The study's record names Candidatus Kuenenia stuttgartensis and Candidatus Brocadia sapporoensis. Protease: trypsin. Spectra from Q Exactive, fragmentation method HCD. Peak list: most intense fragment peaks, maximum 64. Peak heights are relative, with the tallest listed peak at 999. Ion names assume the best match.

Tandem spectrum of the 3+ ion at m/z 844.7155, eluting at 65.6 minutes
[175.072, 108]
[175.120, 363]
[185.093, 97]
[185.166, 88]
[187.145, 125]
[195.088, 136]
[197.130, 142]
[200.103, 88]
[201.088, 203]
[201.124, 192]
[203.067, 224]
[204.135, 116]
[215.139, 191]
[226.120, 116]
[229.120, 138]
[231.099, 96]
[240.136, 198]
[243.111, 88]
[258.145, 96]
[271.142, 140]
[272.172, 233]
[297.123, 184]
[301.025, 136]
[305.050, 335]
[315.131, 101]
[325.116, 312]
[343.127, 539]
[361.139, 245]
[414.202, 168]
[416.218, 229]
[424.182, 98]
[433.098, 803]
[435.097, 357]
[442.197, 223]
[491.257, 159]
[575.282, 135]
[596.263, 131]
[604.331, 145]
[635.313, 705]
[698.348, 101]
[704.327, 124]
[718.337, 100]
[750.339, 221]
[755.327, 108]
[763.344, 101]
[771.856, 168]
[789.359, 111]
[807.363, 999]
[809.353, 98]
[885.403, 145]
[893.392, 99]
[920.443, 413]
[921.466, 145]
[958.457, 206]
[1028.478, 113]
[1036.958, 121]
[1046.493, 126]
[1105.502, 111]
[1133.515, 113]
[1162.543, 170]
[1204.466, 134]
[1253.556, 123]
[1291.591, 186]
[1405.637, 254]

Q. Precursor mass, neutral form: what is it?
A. M = (m/z − 1.00728) × 3 = 2531.125 Da.

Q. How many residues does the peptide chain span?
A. 24 amino acid residues.

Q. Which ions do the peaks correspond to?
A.
  175.12 y1 +R
  491.26 y4 +TTN
  635.31 y6 +GS
  750.34 y7 +D
  807.36 y8 +G
  920.44 y9 +L
  1162.54 y12 +GGQ
  1291.59 y13 +E
  1405.64 y14 +N
  771.86 y15(2+) +H
  893.39 y17(2+) +WG
  1036.96 y19(2+) +WT
  203.07 b2 +SD
  361.14 b4 +GT
  789.36 y8-18
  763.34 y15-17(2+)
  343.13 b4-18
  442.20 b5-18
  175.07 a2
  195.09 int. GH
  201.12 int. TV
  240.14 int. GTV-18
  243.11 int. GGQ
  258.15 int. GTV
  414.20 int. QLGD

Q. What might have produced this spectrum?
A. SDGTVWTWGHNEGGQLGDGSTTNR
ID confidence: 99%

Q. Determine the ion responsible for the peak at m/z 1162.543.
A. The signal at m/z 1162.543 corresponds to y12, namely the last 12 residues (GGQLGDGSTTNR), charge 1+.